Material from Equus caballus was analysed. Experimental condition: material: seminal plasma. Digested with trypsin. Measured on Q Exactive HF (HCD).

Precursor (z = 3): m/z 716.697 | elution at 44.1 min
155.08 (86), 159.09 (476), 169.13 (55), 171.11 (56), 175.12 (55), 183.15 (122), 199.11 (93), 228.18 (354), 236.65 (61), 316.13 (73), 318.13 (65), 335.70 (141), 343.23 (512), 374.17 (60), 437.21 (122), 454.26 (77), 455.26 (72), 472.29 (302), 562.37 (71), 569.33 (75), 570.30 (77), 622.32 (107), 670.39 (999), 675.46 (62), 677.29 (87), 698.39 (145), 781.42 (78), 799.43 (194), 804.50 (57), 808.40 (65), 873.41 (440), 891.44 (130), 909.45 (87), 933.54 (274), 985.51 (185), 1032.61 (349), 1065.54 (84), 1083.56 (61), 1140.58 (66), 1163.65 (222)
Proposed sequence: HLELEWTVGPIPVGDDWGK (90%)
Elemental formula: C100H146N24O29
Cleavages seen: 7 of 18
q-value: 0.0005
Taxon: Equus caballus
Measured neutral mass: 2147.069 Da
Residues whose order the peaks leave open: H1-E5, P10-I11, P12-V13, G14-K19
What each peak is: 159.09 imm(W) | 437.21 y8++ | 622.32 b5 | 677.29 y6 | 808.40 b6 | 873.41 y8 | 891.44 b7-H2O | 909.45 b7 | 1065.54 b9 | 1083.56 y10 | 1140.58 y11
Probably co-isolated: LVVLHLEEVMWEPTPSLR, charge 3, m/z 716.72; its peaks: 175.12 y1 | 472.29 y4 | 562.37 b5 | 670.39 y6 | 675.46 b6 | 799.43 y7 | 804.50 b7 | 933.54 b8 | 985.51 y8 | 1032.61 b9 | 1163.65 b10